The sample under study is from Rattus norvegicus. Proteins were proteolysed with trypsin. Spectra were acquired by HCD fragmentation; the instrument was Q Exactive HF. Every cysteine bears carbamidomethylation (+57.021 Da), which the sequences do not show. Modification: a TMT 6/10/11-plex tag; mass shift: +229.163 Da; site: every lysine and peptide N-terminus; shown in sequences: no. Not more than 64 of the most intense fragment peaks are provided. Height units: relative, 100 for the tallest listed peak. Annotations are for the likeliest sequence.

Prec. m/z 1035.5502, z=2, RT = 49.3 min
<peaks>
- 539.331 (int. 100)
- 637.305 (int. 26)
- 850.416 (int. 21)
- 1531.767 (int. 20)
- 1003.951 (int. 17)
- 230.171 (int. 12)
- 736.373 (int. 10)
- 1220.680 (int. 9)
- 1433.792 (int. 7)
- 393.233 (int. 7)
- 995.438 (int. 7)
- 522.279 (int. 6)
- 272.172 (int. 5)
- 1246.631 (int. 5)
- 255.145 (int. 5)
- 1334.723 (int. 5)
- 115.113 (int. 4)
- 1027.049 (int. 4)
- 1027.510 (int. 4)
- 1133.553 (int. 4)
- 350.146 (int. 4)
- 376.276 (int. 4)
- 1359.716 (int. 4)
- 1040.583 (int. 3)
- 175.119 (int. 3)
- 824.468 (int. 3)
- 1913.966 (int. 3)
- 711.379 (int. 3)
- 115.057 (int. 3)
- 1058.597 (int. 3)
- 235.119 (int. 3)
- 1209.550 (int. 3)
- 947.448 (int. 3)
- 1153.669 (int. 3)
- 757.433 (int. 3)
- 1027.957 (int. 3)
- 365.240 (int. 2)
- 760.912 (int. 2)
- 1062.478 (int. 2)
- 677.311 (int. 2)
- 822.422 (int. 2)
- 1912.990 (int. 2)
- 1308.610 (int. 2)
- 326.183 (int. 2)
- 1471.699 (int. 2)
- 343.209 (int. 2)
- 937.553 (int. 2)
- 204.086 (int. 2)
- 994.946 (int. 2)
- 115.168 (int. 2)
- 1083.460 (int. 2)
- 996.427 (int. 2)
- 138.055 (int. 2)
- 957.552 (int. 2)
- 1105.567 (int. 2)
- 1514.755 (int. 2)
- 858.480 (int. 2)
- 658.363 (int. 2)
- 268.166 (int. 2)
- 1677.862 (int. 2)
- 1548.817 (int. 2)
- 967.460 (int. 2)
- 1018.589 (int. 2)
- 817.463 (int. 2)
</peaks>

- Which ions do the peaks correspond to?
  - 175.119: y1
- 230.171: cleaved tag
- 255.145: y2-NH3
- 268.166: int(PVA)
- 272.172: y2
- 326.183: y3-NH3
- 343.209: y3
- 365.240: a1
- 393.233: b1
- 522.279: b2
- 539.331: y5
- 637.305: b3
- 711.379: y7
- 736.373: b4
- 822.422: a5
- 824.468: y8
- 850.416: b5
- 937.553: y9
- 1133.553: b7
- 1220.680: y11
- 1246.631: b8
- 1334.723: y12
- 1359.716: b9
- 1433.792: y13
- 1531.767: b11
- 1548.817: y14
- 1677.862: y15

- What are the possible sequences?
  {"YEDVNPWLLGDPVAPR": "99%"}

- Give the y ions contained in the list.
  y1, y2, y3, y5, y7, y8, y9, y11, y12, y13, y14 and y15.